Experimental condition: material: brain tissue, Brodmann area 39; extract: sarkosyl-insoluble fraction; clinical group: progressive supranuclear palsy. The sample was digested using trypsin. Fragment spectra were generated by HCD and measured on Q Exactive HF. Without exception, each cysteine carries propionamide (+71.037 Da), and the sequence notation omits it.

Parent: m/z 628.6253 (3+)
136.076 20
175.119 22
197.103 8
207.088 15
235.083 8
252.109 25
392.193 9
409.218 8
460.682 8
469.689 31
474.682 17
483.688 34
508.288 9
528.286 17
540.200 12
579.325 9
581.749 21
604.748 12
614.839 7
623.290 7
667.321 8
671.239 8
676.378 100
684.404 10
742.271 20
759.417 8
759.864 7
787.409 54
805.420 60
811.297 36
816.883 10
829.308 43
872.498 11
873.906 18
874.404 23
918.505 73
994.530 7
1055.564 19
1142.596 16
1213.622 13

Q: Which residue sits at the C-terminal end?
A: Residue: arginine (R).

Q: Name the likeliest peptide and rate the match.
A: {"HNNCMASHLT(fo)PAVYAR": "90%"}

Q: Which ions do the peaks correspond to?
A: 136.08 (immonium Y), 175.12 (y1), 235.08 (b2-NH3), 252.11 (b2), 392.19 (y3-NH3), 409.22 (y3), 474.68 (b8-H2O++), 483.69 (b8++), 508.29 (y4), 528.29 (y9++), 540.20 (b4), 579.33 (y5), 604.75 (b10++), 671.24 (b5), 676.38 (y6), 742.27 (b6), 759.86 (y13++), 787.41 (y7-H2O), 805.42 (y7), 811.30 (b7-H2O), 816.88 (y14++), 829.31 (b7), 873.91 (y15++), 874.40 (y15++ iso1), 918.51 (y8), 1055.56 (y9), 1142.60 (y10), 1213.62 (y11)